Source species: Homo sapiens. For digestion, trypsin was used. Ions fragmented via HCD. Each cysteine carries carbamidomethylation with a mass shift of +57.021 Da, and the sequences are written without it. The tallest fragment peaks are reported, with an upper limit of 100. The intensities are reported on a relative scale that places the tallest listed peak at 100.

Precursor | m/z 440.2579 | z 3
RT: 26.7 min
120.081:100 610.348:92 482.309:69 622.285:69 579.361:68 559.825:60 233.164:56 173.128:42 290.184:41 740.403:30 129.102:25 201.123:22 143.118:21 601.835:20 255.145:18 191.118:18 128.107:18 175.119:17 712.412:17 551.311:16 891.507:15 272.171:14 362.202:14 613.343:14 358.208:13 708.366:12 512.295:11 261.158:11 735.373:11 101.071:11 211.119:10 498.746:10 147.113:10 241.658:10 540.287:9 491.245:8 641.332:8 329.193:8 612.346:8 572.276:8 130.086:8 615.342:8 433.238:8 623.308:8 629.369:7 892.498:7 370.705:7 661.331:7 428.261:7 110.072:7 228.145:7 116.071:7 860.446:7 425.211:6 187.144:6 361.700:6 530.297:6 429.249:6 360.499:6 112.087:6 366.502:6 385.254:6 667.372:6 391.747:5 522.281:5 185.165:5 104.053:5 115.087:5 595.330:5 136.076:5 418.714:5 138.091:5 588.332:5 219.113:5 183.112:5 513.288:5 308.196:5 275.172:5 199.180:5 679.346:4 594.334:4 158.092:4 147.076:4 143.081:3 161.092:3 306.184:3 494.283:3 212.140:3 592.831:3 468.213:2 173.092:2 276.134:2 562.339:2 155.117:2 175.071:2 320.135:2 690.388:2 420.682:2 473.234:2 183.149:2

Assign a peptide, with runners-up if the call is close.
VTARPSQPPLPR
Match confidence: 0.99
Alternative assignments: none found

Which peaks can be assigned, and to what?
| m/z | ion |
|---|---|
| 175.119 | y1 +R |
| 272.171 | y2 +P |
| 385.254 | y3 +L |
| 482.309 | y4 +P |
| 241.658 | y4²⁺ |
| 579.361 | y5 +P |
| 290.184 | y5²⁺ |
| 891.507 | y8 +PSQ |
| 559.825 | y10²⁺ +AR |
| 610.348 | y11²⁺ +T |
| 201.123 | b2 +VT |
| 428.261 | b4 +AR |
| 612.346 | b6 +PS |
| 740.403 | b7 +Q |
| 370.705 | b7²⁺ |
| 158.092 | y1-NH3 |
| 255.145 | y2-NH3 |
| 562.339 | y5-NH3 |
| 690.388 | y6-NH3 |
| 551.311 | y10-NH3²⁺ |
| 601.835 | y11-NH3²⁺ |
| 183.112 | b2-H2O |
| 594.334 | b6-H2O |
| 361.700 | b7-H2O²⁺ |
| 173.128 | a2 |
| 712.412 | a7 |
| 173.092 | int(TA) |
| 228.145 | int(AR) |
| 308.196 | int(PPL) |
| 329.193 | int(TAR) |
| 101.071 | Imm-Q |
| 112.087 | Imm-R-NH3 |

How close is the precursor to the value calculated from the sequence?
Calc. m/z 440.2578, error +0.1 ppm.